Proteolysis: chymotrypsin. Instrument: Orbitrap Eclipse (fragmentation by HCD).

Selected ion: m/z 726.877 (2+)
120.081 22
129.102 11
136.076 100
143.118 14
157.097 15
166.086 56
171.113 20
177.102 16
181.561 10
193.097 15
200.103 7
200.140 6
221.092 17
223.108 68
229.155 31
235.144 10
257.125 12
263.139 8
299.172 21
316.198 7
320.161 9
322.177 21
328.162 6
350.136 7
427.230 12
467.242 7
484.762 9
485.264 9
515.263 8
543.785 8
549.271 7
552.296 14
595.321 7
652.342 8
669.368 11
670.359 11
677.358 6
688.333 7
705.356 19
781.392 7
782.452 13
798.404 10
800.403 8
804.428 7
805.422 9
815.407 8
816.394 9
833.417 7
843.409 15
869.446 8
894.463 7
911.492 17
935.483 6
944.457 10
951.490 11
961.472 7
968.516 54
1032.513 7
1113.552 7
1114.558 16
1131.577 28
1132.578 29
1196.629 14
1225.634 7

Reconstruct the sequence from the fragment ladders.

A precursor at m/z 726.877 with charge 2+ means a neutral mass of 1451.739 Da.

Starting from water plus a proton (19.018), the y series reads from the C-terminus:
y1 166.086: +147.068 = F
y2 223.108: +57.022 = G
y3 322.177: +99.069 = V
Intact peptide (MH+) less the final y ion: 1130.57 = a gap that this step does not resolve

b ions in order from the N-terminus, measured from a proton (1.007):
b2 171.113: +170.106 = perhaps A + V, or G + L/I (order unknown)
b3 299.172: +128.059 = Q
b4 427.230: +128.058 = Q
b6 669.368: +242.138 = perhaps E + L/I, or K + N (order unknown)
b7 782.452: +113.084 = L/I
b8 911.492: +129.040 = E
b9 968.516: +57.024 = G
b10 1131.577: +163.061 = Y
Difference between MH+ less water and the last b ion: 303.16 = perhaps F + R (order unknown)

That gives {170.106}QQ{242.138}LEGYVGF; these steps do not settle the rest. Read L as L or I.

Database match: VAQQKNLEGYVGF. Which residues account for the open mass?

170.106: VA, 170.106 by calculation
242.138: KN, 242.138 by calculation
Whole peptide: calculated 1451.741 Da, measured 1451.739.

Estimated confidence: firm, 99%
Peak assignments: 166.086 = y1 | 223.108 = y2 | 322.177 = y3 | 171.113 = b2 | 299.172 = b3 | 427.230 = b4 | 669.368 = b6 | 782.452 = b7 | 911.492 = b8 | 968.516 = b9 | 484.762 = b9++ | 1131.577 = b10 | 652.342 = b6-NH3 | 894.463 = b8-NH3 | 951.490 = b9-NH3 | 1114.558 = b10-NH3 | 143.118 = a2 | 129.102 = VG-CO internal | 157.097 = VG internal | 193.097 = GY-CO internal | 200.103 = AQ internal | 221.092 = GY internal | 235.144 = YV-CO internal | 257.125 = QQ internal | 263.139 = YV internal | 320.161 = GYV internal | 328.162 = AQQ internal | 350.136 = EGY internal | 120.081 = Imm-F | 136.076 = Imm-Y | 485.264 = b9++ isotope | 1132.578 = b10 isotope